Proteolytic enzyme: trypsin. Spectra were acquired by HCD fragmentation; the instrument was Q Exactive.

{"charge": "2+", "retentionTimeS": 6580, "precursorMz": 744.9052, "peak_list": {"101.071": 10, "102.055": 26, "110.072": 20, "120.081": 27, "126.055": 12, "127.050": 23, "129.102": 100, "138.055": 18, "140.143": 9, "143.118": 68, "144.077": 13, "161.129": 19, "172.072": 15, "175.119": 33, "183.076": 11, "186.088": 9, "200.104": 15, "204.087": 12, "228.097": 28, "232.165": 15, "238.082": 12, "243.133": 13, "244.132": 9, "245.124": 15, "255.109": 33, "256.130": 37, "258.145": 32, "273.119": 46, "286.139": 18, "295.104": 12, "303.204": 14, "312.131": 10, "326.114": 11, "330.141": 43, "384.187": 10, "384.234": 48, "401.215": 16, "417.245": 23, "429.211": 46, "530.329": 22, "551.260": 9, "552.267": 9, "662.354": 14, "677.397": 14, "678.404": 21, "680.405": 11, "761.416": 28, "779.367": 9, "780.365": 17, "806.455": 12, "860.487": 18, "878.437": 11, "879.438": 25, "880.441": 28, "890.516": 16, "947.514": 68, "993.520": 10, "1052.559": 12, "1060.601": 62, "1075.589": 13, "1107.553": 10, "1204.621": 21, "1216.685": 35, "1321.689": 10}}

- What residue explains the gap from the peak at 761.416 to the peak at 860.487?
  Measured gap 99.071 versus residue mass 99.068: a match to valine (V).

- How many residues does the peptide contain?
  14 amino acid residues.

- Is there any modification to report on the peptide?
  Yes. Modification entry: carbamidomethylation on the N-terminus.

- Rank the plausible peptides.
  [Carbamidomethyl]-NTGVISVVTTGLDR
Conf.: very likely, 90%
Next best: none found

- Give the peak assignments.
  - 175.119: y1
- 662.354: y6
- 761.416: y7
- 860.487: y8
- 947.514: y9
- 1060.601: y10
- 1216.685: y12
- 172.072: b1
- 273.119: b2
- 330.141: b3
- 429.211: b4
- 255.109: b2-H2O
- 312.131: b3-H2O
- 144.077: a1
- 245.124: a2
- 401.215: a4
- 258.145: TGV internal
- 286.139: GLD internal

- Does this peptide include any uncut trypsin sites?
  No missed sites.

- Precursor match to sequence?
  The calculated m/z is 744.9045, so the error is +1.0 ppm.

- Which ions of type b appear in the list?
  b1, b2, b3 and b4.